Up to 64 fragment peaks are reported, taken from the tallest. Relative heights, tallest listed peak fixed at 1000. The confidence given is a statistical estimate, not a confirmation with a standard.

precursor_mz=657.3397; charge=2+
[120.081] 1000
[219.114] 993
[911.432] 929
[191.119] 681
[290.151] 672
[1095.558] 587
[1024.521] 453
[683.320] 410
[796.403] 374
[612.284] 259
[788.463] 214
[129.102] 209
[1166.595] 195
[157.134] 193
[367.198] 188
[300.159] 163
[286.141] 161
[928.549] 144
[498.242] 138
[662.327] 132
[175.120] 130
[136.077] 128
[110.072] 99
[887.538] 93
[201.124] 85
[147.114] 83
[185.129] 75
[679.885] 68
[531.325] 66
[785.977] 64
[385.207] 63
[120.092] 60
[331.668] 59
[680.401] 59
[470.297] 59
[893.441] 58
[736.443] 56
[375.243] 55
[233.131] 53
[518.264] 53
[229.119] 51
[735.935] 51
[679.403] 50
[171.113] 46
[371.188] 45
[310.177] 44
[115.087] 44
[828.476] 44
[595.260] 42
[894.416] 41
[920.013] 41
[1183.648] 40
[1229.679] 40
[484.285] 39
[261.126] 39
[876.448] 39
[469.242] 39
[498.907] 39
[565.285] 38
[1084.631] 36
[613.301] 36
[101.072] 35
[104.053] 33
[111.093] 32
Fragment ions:
120.081  immonium F
219.114  b2
911.432  y8
191.119  a2
290.151  b3
1095.558  y10
1024.521  y9
683.320  y6
796.403  y7
612.284  y5
129.102  y1-18
1166.595  y11
157.134  AL-28 internal
367.198  y3
300.159  ALD internal
498.242  y4
136.077  immonium Y
201.124  LD-28 internal
147.114  y1
185.129  AL internal
518.264  b5
229.119  LD internal
310.177  y2
595.260  y5-17
894.416  y8-17
104.053  immonium M
Possible sequences:
1) FAALDLANMGYK: 0.90
Modified residues: none | Calculated monoisotopic mass: 1312.6486 Da | Bonds covered: 11 of 11 | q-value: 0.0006 | Observed mass: 1312.665 Da | Residues the ladder does not order: none

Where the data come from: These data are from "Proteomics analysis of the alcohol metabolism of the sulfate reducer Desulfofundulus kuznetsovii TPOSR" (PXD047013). The sample material stems from Desulfofundulus sp. TPOSR. The digest was prepared with trypsin. Measured on Orbitrap Exploris 480 (HCD).